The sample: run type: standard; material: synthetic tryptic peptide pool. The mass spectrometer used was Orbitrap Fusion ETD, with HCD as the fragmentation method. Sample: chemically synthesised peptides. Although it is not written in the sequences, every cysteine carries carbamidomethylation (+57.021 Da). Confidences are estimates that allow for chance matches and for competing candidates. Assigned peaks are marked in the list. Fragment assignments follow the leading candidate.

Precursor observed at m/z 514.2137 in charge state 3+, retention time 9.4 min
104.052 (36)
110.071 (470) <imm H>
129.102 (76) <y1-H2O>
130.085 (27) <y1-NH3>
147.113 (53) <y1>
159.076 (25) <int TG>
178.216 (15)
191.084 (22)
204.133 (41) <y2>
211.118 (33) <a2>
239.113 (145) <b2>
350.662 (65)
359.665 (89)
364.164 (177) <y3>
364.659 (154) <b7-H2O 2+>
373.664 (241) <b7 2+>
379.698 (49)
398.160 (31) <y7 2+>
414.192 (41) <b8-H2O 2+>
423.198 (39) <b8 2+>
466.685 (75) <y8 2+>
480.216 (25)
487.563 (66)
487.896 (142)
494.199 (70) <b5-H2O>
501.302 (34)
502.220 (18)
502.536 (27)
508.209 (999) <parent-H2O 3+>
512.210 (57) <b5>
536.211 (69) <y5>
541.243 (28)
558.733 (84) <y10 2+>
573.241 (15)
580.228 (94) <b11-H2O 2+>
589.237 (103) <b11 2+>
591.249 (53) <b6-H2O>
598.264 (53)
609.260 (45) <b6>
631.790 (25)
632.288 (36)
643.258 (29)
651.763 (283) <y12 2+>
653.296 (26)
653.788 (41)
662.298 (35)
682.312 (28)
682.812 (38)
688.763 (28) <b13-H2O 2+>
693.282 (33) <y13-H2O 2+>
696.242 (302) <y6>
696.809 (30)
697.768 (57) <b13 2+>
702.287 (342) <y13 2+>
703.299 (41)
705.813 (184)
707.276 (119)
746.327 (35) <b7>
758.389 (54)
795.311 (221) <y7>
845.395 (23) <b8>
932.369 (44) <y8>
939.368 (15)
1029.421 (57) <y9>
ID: HTGESPHVCGDCGK 99%
PTMs: only the fixed ones | Elemental formula: C60H93N21O23S2 | Mass error: -0.1 ppm | Bond coverage: 11 of 13 | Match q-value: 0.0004 | Stretches of unproven order: G3-E4, G10-D11